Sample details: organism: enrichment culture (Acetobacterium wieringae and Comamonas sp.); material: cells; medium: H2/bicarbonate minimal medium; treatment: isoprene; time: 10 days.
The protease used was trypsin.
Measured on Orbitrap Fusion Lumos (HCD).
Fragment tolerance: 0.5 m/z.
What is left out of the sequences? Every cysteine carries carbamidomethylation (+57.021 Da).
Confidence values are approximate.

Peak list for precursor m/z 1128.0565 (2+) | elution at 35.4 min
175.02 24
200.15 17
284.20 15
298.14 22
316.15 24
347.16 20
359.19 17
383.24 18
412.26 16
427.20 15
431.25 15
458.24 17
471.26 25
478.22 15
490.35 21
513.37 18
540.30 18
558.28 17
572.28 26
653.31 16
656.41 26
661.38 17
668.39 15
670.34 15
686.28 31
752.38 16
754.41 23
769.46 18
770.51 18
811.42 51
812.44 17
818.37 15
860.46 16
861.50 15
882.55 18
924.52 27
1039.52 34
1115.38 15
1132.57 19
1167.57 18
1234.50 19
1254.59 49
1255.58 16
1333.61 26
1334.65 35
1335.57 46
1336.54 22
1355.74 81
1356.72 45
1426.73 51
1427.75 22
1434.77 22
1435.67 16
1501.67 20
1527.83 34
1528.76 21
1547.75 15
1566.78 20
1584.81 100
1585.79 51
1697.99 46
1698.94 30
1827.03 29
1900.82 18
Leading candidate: LDSIELGTATSQDIGTYTVDR
Confidence: very high
Mods: none; Elemental formula: C95H155N25O38; Share of listed intensity explained: 58%; Bonds covered: 15 of 20; Neutral mass: 2254.098 Da; Residues the ladder does not order: L1-S3, T16-Y17, T18-D20
Fragment ions:
  175.02 y1
  490.35 y4
  754.41 y6
  811.42 y7
  924.52 y8
  1039.52 y9
  1167.57 y10
  1254.59 y11
  1355.74 y12
  1426.73 y13
  1527.83 y14
  1584.81 y15
  1697.99 y16
  1827.03 y17
  316.15 b3
  558.28 b5
  1501.67 b15
  1566.78 y15-H2O
  298.14 b3-H2O
  412.26 b4-NH3
  540.30 b5-H2O
  882.55 b9-H2O
  653.31 y5 or b6-H2O
  812.44 y7 13C
  1255.58 y11 13C
  1356.72 y12 13C
  1528.76 y14 13C
  1585.79 y15 13C
  1698.94 y16 13C